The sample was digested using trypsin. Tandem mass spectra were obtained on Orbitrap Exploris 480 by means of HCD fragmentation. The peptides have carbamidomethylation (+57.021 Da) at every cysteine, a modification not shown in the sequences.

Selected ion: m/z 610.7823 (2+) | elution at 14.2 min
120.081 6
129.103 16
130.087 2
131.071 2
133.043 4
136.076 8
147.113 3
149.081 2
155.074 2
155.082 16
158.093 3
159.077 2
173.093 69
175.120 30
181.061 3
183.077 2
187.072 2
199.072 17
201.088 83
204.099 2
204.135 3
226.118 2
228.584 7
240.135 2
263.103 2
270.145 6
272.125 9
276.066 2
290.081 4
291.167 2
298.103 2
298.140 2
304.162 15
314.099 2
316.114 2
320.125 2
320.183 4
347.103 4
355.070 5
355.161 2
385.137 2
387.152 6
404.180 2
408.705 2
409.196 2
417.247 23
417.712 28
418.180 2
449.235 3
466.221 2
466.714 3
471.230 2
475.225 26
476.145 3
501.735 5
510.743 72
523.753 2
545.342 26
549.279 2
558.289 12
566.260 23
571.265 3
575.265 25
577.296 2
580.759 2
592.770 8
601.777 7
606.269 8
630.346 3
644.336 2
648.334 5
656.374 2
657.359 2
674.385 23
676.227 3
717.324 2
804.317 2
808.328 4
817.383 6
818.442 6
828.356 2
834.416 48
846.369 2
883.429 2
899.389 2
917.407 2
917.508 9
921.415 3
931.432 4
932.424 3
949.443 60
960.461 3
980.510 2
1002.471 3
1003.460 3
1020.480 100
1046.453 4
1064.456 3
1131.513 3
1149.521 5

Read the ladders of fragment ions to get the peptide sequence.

With m/z 610.7823 and charge 2+, the precursor has a neutral mass of 1219.550 Da.

y ladder from the C-terminus, baseline water + proton = 19.018:
y1 175.120: +156.102 = R
y2 304.162: +129.042 = E
y3 417.247: +113.085 = L/I
y4 545.342: +128.095 = K
y5 674.385: +129.043 = E
y6 834.416: +160.031 = C(+57.02)
y7 949.443: +115.027 = D
y8 1020.480: +71.037 = A
y9 1149.521: +129.041 = E
Interval from the last y ion to the full peptide (MH+): 71.04 = A

Take a proton (1.007) as the start and read the b series from the N-terminus:
b2 201.088: +200.081 = a mass that would fit A + E
b3 272.125: +71.037 = A
b4 387.152: +115.027 = D
b6 676.227: +289.075 = a mass that would fit C(+57.02) + E
b7 804.317: +128.090 = K
b8 917.407: +113.090 = L/I
b9 1046.453: +129.046 = E
What is left from the last b ion to MH+ less water: 156.09 = R

Match = AEADCEKLER, mass (calc.) = 1219.550 Da. The masses do not tell L from I, so that choice is not read from the ladders.

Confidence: almost certain
Peak annotations: y1 = 175.120, y2 = 304.162, y3 = 417.247, y4 = 545.342, y5 = 674.385, y6 = 834.416, y6++ = 417.712, y7 = 949.443, y7++ = 475.225, y8 = 1020.480, y8++ = 510.743, y9 = 1149.521, y9++ = 575.265, b2 = 201.088, b3 = 272.125, b4 = 387.152, b6 = 676.227, b7 = 804.317, b8 = 917.407, b9 = 1046.453, y1-NH3 = 158.093, y5-H2O = 656.374, y5-NH3 = 657.359, y6-NH3 = 817.383, y6-H2O++ = 408.705, y6-NH3++ = 409.196, y7-H2O = 931.432, y7-NH3 = 932.424, y7-H2O++ = 466.221, y7-NH3++ = 466.714, y8-H2O = 1002.471, y8-NH3 = 1003.460, y8-H2O++ = 501.735, y9-H2O = 1131.513, y9-H2O++ = 566.260, b2-H2O = 183.077, b8-H2O = 899.389, a2 = 173.093, parent-H2O++ = 601.777, AD-CO internal = 159.077, AD internal = 187.072, DC internal = 276.066, CE internal = 290.081, EAD-H2O internal = 298.103, EAD internal = 316.114, ADC internal = 347.103, EADC internal = 476.145, immonium C(cam) = 133.043